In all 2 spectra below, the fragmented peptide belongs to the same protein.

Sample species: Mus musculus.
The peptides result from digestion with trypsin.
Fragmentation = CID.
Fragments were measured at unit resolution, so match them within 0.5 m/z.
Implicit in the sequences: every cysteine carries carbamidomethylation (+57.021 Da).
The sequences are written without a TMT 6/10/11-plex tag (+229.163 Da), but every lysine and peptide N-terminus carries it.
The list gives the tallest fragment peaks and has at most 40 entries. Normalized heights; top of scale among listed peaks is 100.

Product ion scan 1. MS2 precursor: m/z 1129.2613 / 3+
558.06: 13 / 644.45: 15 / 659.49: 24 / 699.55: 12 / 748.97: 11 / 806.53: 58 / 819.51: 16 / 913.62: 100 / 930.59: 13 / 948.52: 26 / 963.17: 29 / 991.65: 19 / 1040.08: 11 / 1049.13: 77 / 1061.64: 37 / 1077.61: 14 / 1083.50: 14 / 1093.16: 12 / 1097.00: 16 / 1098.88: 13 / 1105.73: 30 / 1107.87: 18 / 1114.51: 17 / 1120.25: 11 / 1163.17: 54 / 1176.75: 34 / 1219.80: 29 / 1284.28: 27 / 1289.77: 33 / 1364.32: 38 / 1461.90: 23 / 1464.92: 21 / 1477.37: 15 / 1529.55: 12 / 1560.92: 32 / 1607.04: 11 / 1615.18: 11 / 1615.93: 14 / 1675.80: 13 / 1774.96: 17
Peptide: VEGELKGPEVDVDVGDIDIECPEGK - confident
Fragment ions: 558.06 (b6^2), 644.45 (b4), 659.49 (y4), 699.55 (b9^2), 748.97 (b10^2), 806.53 (b11^2), 819.51 (y5), 913.62 (b13^2), 930.59 (y6-18), 948.52 (y6), 963.17 (b14^2), 991.65 (b15^2), 1040.08 (b16-18^2), 1049.13 (b16^2), 1061.64 (y7), 1105.73 (b17^2), 1163.17 (b18^2), 1176.75 (y8), 1219.80 (b19^2), 1284.28 (b20^2), 1289.77 (y9), 1364.32 (b21^2), 1461.90 (y11), 1464.92 (y23^2), 1477.37 (b23^2), 1529.55 (y24^2), 1560.92 (y12), 1675.80 (y13), 1774.96 (y14)

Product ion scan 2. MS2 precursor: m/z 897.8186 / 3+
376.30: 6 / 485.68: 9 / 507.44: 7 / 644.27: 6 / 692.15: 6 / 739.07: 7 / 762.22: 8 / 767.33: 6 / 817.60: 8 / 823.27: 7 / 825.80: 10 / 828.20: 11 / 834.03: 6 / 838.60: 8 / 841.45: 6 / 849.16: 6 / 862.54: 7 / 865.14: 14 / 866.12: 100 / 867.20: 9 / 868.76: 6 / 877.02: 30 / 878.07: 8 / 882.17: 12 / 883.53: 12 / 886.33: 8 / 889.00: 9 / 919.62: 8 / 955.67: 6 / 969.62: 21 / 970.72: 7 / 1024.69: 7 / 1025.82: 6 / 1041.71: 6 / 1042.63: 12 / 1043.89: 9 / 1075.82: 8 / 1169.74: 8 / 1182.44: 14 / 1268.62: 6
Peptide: VPDVDISSPGINVEAPDIHMK - confident
Fragment ions: 376.30 (y1), 485.68 (y6^2), 507.44 (y2), 644.27 (y3), 692.15 (y10^2), 762.22 (b13^2), 817.60 (b14-18^2), 825.80 (y13^2), 868.76 (b6), 955.67 (b7), 969.62 (y6), 970.72 (y6+i), 1042.63 (b8), 1169.74 (y8), 1182.44 (y20^2), 1268.62 (y9)

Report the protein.
AHNAK nucleoprotein (Ahnak, E9Q616).